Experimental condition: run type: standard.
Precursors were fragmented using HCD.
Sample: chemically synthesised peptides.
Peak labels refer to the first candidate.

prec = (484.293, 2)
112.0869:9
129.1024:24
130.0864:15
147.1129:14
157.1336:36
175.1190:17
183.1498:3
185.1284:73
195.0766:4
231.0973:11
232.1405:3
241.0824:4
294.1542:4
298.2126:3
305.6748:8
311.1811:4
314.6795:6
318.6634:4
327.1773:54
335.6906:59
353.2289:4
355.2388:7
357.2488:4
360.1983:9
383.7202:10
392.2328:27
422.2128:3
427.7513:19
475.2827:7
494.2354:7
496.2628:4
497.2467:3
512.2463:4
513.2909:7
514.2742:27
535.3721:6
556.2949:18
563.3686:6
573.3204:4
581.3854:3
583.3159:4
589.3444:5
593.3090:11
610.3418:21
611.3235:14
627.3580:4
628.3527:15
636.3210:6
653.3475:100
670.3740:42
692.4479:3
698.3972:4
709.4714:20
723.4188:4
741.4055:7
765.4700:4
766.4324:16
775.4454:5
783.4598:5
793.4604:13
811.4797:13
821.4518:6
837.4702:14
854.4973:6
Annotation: imm R-NH3 at 112.0869 | a2 at 157.1336 | y1 at 175.1190 | b2 at 185.1284 | y2 at 232.1405 | b3 at 298.2126 | internal PGR at 311.1811 | y6-NH3^2 at 327.1773 | y6^2 at 335.6906 | y3 at 360.1983 | y7-NH3^2 at 383.7202 | y7^2 at 392.2328 | y8^2 at 427.7513 | internal PGRQG at 496.2628 | y5-NH3 at 556.2949 | y5 at 573.3204 | y6-NH3 at 653.3475 | y6 at 670.3740 | a8 at 765.4700 | y7-NH3 at 766.4324 | y7 at 783.4598 | b8 at 793.4604 | y8-NH3 at 837.4702 | y8 at 854.4973
Sequence: LALPGRQGR, probability 0.99
Modified residues: none; Elemental formula: C41H74N16O11; Calculated monoisotopic mass: 966.5723 Da; Cleavages seen: 7 of 8